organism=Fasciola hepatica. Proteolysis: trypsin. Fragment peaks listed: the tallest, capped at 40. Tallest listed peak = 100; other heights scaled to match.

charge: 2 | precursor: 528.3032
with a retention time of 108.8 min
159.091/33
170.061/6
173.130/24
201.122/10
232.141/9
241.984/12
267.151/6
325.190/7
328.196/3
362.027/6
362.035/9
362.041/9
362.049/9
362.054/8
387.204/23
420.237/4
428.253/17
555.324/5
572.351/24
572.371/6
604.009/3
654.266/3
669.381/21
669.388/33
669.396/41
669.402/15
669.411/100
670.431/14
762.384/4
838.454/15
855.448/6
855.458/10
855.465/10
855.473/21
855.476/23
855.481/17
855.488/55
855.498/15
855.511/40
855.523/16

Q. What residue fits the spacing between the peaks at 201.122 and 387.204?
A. It works out to 186.082, which fits tryptophan (W) (residue mass 186.079).

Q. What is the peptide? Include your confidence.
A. {"SIWPNLIGR": "99%"}

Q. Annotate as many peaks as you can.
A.
| m/z | ion |
|---|---|
| 159.091 | imm(W) |
| 173.130 | a2 |
| 201.122 | b2 |
| 232.141 | y2 |
| 328.196 | y3-NH3 |
| 387.204 | b3 |
| 428.253 | y7²⁺ |
| 555.324 | y5-NH3 |
| 572.351 | y5 |
| 669.402 | y6 |
| 838.454 | y7-NH3 |
| 855.481 | y7 |